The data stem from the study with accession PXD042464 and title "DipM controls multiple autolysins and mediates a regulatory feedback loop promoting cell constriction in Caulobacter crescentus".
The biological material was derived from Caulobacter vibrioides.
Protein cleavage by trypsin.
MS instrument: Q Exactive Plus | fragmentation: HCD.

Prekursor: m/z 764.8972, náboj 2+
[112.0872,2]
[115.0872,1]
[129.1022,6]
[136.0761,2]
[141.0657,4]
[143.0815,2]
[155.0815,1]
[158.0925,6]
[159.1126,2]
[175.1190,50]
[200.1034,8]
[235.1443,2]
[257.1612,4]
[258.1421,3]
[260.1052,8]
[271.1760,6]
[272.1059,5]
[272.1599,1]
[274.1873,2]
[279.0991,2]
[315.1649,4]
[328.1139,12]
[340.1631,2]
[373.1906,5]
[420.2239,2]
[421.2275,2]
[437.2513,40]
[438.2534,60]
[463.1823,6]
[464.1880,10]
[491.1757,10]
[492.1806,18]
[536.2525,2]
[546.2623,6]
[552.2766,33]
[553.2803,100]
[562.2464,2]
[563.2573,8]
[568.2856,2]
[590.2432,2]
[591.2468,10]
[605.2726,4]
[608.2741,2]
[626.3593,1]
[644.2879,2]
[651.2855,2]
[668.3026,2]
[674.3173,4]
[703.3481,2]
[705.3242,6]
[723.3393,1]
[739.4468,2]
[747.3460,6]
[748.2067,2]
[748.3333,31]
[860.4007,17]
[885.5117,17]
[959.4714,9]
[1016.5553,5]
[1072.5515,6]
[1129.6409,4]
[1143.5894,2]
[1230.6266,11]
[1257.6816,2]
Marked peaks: y1 at 175.12, y7 at 860.40, y11 at 1230.63, y8 at 959.47, b3 at 200.10, y5 at 546.26, y1-NH3 at 158.09, y9 at 1072.55, y6 at 674.32, internal AGVS at 315.16, y10 at 1143.59, b2 at 143.08, imm. R-NH3 at 112.09, a2 at 115.09, internal SAL at 272.16
Interpretation: AAGVSALVWQGGQER (secure, 99%)
Formula: C66H105N21O21
Calculated mass: 1527.7794 Da
Precursor mass error: +0.3 ppm
Bond coverage: 10 of 14
Protein's organism: Caulobacter vibrioides
Measured neutral mass: 1527.780 Da
Residues the ladder does not order: G11-E14